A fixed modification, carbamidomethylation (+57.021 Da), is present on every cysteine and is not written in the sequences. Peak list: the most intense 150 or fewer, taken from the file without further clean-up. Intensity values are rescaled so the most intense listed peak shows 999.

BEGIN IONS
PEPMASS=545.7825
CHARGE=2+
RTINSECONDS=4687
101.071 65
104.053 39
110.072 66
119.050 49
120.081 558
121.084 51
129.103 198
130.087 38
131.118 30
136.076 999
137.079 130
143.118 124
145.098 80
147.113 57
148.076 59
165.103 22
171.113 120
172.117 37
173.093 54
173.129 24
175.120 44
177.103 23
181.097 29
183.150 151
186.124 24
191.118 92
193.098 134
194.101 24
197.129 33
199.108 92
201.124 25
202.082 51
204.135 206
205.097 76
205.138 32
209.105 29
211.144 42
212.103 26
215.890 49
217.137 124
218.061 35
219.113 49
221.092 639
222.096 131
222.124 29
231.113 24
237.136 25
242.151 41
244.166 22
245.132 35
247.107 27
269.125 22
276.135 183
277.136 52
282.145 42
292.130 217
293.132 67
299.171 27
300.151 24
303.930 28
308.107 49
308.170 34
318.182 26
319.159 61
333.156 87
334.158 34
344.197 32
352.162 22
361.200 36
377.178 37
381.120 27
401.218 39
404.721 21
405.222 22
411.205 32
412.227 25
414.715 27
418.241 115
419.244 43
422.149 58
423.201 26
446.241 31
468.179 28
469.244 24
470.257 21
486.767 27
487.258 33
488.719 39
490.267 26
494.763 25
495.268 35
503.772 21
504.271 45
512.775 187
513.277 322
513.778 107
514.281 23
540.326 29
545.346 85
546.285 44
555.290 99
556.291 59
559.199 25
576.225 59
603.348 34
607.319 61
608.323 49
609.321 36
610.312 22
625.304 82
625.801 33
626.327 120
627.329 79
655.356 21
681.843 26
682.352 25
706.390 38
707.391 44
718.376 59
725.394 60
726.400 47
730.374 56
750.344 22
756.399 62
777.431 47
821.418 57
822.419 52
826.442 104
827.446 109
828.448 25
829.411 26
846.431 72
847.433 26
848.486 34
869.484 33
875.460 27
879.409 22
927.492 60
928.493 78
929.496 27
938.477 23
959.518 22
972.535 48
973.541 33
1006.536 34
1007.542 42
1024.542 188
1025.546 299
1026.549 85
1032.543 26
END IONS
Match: MLQDLLSDR
Confidence: 90%
Not ruled out: none in contention
PTMs: none | Matched intensity: 6% | Backbone bonds with an ion: 7 of 8 | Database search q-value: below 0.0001
Interpreted peaks:
| m/z | ion |
|---|---|
| 101.071 | Imm-Q |
| 104.053 | Imm-M |
| 175.120 | y1 |
| 217.137 | a2 |
| 245.132 | b2 |
| 377.178 | y3 |
| 414.715 | y7-H2O²⁺ |
| 490.267 | y4 |
| 603.348 | y5 |
| 718.376 | y6 |
| 829.411 | y7-NH3 |
| 846.431 | y7 |
| 847.433 | y7 M+1 |
| 959.518 | y8 |
Probably mixed in: YGAFGLPTTVAHVDGK, charge 3, m/z 544.95; its peaks: y1 147.113, y2 204.135, b2 221.092, b3 292.130, y5 555.290, y6 626.327, y7 725.394, y8 826.442, y9 927.492, y10 1024.542

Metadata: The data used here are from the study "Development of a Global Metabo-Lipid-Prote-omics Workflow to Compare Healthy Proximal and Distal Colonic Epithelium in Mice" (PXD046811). The biological source of the sample is Mus musculus. Sample conditions: genotype: wild type; health: healthy. The proteins were cleaved with trypsin. Fragmentation by HCD; spectra measured on Q Exactive HF-X.